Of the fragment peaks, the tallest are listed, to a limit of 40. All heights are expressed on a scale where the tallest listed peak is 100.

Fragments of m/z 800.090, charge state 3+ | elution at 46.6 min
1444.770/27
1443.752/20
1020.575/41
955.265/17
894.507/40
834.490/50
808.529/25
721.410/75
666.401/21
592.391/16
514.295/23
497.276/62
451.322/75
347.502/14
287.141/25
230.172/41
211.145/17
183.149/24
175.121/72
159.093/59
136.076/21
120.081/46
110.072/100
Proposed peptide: [TMTpro]-TSLDLWMHTDPMSQK[TMTpro]
Match probability: 90%
Lower-ranked matches: n/a
Modifications: a TMTpro tag on the N-terminus and a TMTpro tag on K15 | Calculated mass: 2397.2318 Da | Matched intensity: 51% | Backbone bonds with an ion: 6 of 14 | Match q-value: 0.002 | Protein's organism: Mus musculus | Measured neutral mass: 2397.248 Da | Residues the ladder does not order: T1-D4, M7-D10, P11-M12, S13-Q14
Marked peaks:
immonium H 110.07
immonium W 159.09
y_1 451.32
y_3 666.40
b_4 721.41
b_5 834.49
y_5 894.51
b_6 1020.58

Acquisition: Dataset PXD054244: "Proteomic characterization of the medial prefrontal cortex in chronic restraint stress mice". Species of origin: Mus musculus. Recorded for this sample: material: medial prefrontal cortex. Proteolytic enzyme: trypsin. The mass spectrometer was Orbitrap Fusion Lumos.